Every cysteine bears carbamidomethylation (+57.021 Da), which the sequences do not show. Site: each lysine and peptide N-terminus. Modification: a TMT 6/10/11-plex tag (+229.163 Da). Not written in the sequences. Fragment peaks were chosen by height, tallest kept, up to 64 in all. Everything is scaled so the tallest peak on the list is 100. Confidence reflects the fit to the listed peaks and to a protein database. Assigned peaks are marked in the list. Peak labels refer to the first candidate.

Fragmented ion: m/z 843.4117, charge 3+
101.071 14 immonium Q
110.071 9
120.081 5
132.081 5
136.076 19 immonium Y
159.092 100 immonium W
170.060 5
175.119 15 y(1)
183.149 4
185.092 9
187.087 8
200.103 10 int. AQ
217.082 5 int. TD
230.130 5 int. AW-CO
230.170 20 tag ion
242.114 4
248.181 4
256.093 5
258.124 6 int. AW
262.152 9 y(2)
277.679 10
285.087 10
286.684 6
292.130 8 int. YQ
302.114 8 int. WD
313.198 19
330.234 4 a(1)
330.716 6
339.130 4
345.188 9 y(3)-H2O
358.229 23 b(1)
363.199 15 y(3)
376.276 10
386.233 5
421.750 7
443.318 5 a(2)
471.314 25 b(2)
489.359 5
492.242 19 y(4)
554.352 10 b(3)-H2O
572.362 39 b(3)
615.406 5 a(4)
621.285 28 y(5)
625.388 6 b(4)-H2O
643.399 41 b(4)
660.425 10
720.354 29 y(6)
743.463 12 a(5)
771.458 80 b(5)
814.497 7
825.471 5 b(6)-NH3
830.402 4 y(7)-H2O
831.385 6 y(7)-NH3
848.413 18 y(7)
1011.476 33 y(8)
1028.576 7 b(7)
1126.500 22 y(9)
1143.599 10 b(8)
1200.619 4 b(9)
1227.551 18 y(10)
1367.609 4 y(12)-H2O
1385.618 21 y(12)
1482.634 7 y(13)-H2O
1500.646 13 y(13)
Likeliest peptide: QITAQAWDGTTDYQVEETSR, probability 0.99
Modified residues: only the fixed ones
Elemental formula: C105[13C]4H167N28[15N]O40
Calculated mass: 2527.2030 Da
Error: +4.1 ppm
Share of listed intensity explained: 82%
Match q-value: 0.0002
Protein match: 17S U2 SnRNP complex component HTATSF1 (Htatsf1, A6KSQ2)
Position in protein: 341-360
Species: Rattus norvegicus
Order taken from the database: A6-W7

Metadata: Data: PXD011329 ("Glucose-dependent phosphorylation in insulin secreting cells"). In terms of species, the sample is from Rattus norvegicus. The sample: strain: INS-1E; material: cell lysate; medium: Krebs-Ringer bicarbonate HEPES buffer; extract: TiO2 phosphopeptide-enriched; multiplexed conditions: high glucose 16.7 mM and low glucose 2.5 mM at 5, 30 and 60 min. The protease here was trypsin. Instrument: LTQ Orbitrap Elite.